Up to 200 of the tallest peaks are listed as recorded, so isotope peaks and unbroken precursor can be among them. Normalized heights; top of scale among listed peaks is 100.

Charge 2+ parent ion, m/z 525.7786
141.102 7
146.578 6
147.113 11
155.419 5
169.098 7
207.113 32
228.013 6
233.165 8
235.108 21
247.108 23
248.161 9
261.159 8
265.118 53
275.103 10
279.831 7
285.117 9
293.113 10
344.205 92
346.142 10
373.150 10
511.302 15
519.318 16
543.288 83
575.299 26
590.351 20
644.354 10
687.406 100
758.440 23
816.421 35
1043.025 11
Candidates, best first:
#1 EYAPAGTLTK - 99%
Precursor mass error: +3.2 ppm
Matched intensity: 62%
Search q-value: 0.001
Stretches of unproven order: E1-Y2, G6-L8
Ion assignments:
141.102 internal-AP-CO
147.113 y1+
169.098 internal-AP
207.113 internal-YA-CO
235.108 internal-YA
248.161 y2+
265.118 a2+
275.103 b2-H2O+
293.113 b2+
344.205 y7++
346.142 b3-H2O+
519.318 y5+
590.351 y6+
687.406 y7+
758.440 y8+

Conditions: This one is from Arabidopsis thaliana. The digesting enzyme was trypsin.